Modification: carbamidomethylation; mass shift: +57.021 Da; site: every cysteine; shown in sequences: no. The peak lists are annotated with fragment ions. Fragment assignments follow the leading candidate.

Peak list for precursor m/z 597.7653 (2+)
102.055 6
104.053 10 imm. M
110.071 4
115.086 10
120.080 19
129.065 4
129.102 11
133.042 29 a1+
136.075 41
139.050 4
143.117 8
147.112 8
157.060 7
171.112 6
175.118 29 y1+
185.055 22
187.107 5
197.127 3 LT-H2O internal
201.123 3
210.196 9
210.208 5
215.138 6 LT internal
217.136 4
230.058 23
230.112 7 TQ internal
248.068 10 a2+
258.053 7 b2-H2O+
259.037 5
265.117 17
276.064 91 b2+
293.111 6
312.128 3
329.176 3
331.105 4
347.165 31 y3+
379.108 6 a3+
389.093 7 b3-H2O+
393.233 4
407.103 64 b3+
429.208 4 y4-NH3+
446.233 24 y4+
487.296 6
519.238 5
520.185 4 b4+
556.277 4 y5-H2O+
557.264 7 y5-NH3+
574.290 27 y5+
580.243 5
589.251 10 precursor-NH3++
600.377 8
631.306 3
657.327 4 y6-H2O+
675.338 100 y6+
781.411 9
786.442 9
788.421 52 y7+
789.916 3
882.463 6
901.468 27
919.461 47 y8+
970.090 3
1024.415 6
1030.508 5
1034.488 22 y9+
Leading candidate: CDMLTQVGDR, almost certain, 99%
Error: -0.7 ppm
Matched intensity: 64%
Cleavages seen: 8 of 9
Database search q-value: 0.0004
Protein match: Myosin regulatory light polypeptide 9-like (LOC116302469, A0A6P8ILE7)
Protein positions: 124-133
Neutral mass: 1193.516 Da

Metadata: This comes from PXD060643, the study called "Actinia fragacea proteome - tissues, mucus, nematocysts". Organism: Actinia fragacea. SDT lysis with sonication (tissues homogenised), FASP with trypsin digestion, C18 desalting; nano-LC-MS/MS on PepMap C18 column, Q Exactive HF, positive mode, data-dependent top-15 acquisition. Sample details: extract: SDT buffer protein extract, trypsin digest. Proteins were proteolysed with trypsin. Instrument = Q Exactive HF.